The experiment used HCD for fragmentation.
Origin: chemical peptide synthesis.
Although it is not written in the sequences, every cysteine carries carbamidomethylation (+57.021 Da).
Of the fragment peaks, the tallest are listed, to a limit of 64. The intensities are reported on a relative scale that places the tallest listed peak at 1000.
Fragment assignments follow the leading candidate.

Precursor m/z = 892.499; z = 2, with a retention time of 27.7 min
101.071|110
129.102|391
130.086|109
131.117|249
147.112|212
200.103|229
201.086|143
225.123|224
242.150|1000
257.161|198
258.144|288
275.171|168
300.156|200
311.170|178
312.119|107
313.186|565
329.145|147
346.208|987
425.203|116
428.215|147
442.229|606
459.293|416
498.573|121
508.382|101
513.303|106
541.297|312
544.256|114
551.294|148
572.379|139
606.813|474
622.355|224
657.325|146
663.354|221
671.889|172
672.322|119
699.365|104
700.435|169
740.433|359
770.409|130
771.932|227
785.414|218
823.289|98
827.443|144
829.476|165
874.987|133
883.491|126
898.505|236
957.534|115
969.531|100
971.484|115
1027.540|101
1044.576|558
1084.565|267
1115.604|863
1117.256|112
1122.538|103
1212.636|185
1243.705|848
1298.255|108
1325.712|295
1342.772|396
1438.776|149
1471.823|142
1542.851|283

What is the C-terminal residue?
K (lysine).

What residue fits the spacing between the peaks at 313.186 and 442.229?
Between the peaks lies a gap of 129.043, matching glutamate (E), for which the residue mass is 129.043.

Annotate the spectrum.
y1+ +K: 147.112
y2+ +Q: 275.171
y3+ +A: 346.208
y4+ +I: 459.293
y5+ +L: 572.379
y6+ +Q: 700.435
y7+ +E: 829.476
y8+ +Q: 957.534
y9+ +S: 1044.576
y10+ +A: 1115.604
y11+ +K: 1243.705
y11++: 622.355
y12+ +V: 1342.772
y12++: 671.889
y13+ +E: 1471.823
y14+ +A: 1542.851
y14++: 771.932
b2+ +LQ: 242.150
b3+ +A: 313.186
b4+ +E: 442.229
b5+ +V: 541.297
b7+ +KA: 740.433
b10+ +SQE: 1084.565
b11+ +Q: 1212.636
b11++: 606.813
b12+ +L: 1325.712
b12++: 663.354
b13+ +I: 1438.776
y1-H2O+: 129.102
y1-NH3+: 130.086
y2-H2O+: 257.161
y2-NH3+: 258.144
y9-NH3+: 1027.540
y15-NH3++: 827.443
b2-NH3+: 225.123
b4-NH3+: 425.203
a5+: 513.303
precursor-H2O++: 883.491
internal QA: 200.103
internal AE: 201.086
internal AEV: 300.156
internal QAE: 329.145
internal QAEV: 428.215
imm Q: 101.071

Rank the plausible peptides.
  LQAEVKASQEQLIAQK [0.99]